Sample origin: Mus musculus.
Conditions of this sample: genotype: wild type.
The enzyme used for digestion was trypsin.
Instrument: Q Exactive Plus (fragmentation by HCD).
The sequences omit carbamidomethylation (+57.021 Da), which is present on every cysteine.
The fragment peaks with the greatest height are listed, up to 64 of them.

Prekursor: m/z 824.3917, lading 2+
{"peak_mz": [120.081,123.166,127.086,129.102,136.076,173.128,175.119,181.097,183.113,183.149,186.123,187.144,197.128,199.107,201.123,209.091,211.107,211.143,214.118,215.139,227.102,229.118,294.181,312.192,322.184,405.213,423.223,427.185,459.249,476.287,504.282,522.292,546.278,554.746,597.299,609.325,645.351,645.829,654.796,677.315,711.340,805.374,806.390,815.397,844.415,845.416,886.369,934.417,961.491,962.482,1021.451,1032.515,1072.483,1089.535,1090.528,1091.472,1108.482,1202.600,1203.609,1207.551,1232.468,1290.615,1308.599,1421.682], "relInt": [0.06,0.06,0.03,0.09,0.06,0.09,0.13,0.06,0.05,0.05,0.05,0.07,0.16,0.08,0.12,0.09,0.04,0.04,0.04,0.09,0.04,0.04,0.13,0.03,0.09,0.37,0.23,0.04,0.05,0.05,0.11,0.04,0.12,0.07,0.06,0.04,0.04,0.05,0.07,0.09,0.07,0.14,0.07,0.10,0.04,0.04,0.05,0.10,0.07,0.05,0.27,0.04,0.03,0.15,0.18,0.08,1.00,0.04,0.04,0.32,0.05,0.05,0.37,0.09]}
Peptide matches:
1. EPITVSSEQMSHFR: secure, 99%
Mods: none
Formula: C70H110N20O24S
Matched intensity: 65%
Protein's organism: Mus musculus
Precursor neutral mass: 1646.769 Da
Stretches of unproven order: E1-P2
Matched peaks: 175.119 = y1 +R, 322.184 = y2 +F, 459.249 = y3 +H, 546.278 = y4 +S, 677.315 = y5 +M, 805.374 = y6 +Q, 934.417 = y7 +E, 1021.451 = y8 +S, 1108.482 = y9 +S, 554.746 = y9^2, 1207.551 = y10 +V, 1308.599 = y11 +T, 654.796 = y11^2, 1421.682 = y12 +I, 711.340 = y12^2, 227.102 = b2 +EP, 209.091 = b2-H2O, 423.223 = b4-H2O, 522.292 = b5-H2O, 609.325 = b6-H2O, 199.107 = a2, 312.192 = a3, 815.397 = precursor-H2O^2, 173.128 = int. TV-CO, 183.113 = int. TV-H2O, 183.149 = int. PI-CO, 187.144 = int. IT-CO, 197.128 = int. IT-H2O, 201.123 = int. TV, 211.143 = int. PI, 215.139 = int. IT, 120.081 = immonium F